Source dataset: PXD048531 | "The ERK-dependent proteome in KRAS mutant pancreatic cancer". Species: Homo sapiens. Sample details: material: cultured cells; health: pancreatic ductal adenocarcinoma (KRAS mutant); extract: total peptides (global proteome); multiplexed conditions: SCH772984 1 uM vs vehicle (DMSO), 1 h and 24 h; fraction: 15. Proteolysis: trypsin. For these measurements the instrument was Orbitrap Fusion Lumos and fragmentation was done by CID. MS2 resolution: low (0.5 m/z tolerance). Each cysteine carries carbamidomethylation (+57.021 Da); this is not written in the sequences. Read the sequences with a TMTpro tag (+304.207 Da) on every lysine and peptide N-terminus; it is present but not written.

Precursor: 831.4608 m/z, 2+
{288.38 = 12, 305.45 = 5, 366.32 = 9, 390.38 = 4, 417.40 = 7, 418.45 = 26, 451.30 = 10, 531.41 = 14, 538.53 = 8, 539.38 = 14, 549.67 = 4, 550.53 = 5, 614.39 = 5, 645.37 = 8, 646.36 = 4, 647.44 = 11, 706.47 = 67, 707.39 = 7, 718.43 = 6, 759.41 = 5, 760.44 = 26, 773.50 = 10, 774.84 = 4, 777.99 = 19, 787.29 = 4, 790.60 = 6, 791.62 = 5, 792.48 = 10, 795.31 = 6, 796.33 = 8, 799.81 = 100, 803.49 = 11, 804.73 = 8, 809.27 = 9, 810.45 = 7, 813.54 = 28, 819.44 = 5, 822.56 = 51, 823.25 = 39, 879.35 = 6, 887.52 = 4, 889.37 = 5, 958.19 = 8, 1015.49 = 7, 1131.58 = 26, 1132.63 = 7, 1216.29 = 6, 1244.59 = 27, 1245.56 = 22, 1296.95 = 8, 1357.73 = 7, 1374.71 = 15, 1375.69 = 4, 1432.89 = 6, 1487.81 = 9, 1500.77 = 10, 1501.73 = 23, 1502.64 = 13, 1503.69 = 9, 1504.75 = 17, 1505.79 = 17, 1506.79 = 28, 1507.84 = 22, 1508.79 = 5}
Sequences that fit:
* LINQNQTEEIR, probability 0.99
Monoisotopic mass: 1660.9069 Da; Precursor error: +0.1 ppm; Share of listed intensity explained: 29%; Bonds covered: 9 of 10; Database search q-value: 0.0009; Species: Homo sapiens; Neutral mass: 1660.907 Da
What each peak is:
{288.38 = 12 = y2, 305.45 = 5 = ?, 366.32 = 9 = ?, 390.38 = 4 = a1, 417.40 = 7 = y3, 418.45 = 26 = b1, 451.30 = 10 = ?, 531.41 = 14 = b2, 538.53 = 8 = ?, 539.38 = 14 = ?, 549.67 = 4 = ?, 550.53 = 5 = ?, 614.39 = 5 = ?, 645.37 = 8 = b3, 646.36 = 4 = b3 13C, 647.44 = 11 = y5, 706.47 = 67 = ?, 707.39 = 7 = ?, 718.43 = 6 = ?, 759.41 = 5 = ?, 760.44 = 26 = ?, 773.50 = 10 = b4, 774.84 = 4 = ?, 777.99 = 19 = ?, 787.29 = 4 = ?, 790.60 = 6 = ?, 791.62 = 5 = ?, 792.48 = 10 = ?, 795.31 = 6 = ?, 796.33 = 8 = ?, 799.81 = 100 = ?, 803.49 = 11 = ?, 804.73 = 8 = ?, 809.27 = 9 = ?, 810.45 = 7 = ?, 813.54 = 28 = ?, 819.44 = 5 = ?, 822.56 = 51 = parent-H2O 2+, 823.25 = 39 = ?, 879.35 = 6 = ?, 887.52 = 4 = b5, 889.37 = 5 = y7, 958.19 = 8 = ?, 1015.49 = 7 = b6, 1131.58 = 26 = y9, 1132.63 = 7 = y9 13C, 1216.29 = 6 = ?, 1244.59 = 27 = y10, 1245.56 = 22 = ?, 1296.95 = 8 = ?, 1357.73 = 7 = b9-NH3, 1374.71 = 15 = b9, 1375.69 = 4 = b9 13C, 1432.89 = 6 = ?, 1487.81 = 9 = b10, 1500.77 = 10 = ?, 1501.73 = 23 = ?, 1502.64 = 13 = ?, 1503.69 = 9 = ?, 1504.75 = 17 = ?, 1505.79 = 17 = ?, 1506.79 = 28 = ?, 1507.84 = 22 = ?, 1508.79 = 5 = ?}